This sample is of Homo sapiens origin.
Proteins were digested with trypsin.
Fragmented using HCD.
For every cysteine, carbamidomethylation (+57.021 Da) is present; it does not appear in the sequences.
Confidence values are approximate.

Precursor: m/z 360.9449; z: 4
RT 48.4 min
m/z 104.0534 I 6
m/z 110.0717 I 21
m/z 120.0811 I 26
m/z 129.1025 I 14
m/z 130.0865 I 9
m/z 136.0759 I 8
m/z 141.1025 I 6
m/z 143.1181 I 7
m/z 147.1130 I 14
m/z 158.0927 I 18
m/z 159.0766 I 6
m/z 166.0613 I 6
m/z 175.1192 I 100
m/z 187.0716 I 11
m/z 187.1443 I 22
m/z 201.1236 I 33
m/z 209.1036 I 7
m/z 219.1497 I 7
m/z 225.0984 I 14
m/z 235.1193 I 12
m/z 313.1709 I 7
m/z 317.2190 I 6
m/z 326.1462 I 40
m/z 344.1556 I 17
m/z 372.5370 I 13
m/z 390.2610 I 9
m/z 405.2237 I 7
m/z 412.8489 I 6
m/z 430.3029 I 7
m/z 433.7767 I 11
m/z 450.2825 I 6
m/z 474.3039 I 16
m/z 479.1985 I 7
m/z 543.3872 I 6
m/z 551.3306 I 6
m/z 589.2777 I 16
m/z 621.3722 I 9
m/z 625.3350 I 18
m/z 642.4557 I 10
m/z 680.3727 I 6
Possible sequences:
  DLPHAVQETFKR | very likely, 90%
Modified residues: none; Molecular formula: C64H101N19O19; Intensity explained: 45%; Bonds covered: 5 of 11; Source protein: Retinoblastoma-associated protein (RB1, P06400); Residues: 730-741; Precursor neutral mass: 1439.750 Da
Peak identities: y1+ 175.1192, a2+ 201.1236, Imm-F 120.0811, Imm-H 110.0717, y1-NH3+ 158.0927, y9+++ 372.5370, int. PH 235.1193, int. PHAV 405.2237, int. HA 209.1036, y5+ 680.3727, y4+ 551.3306, y3+ 450.2825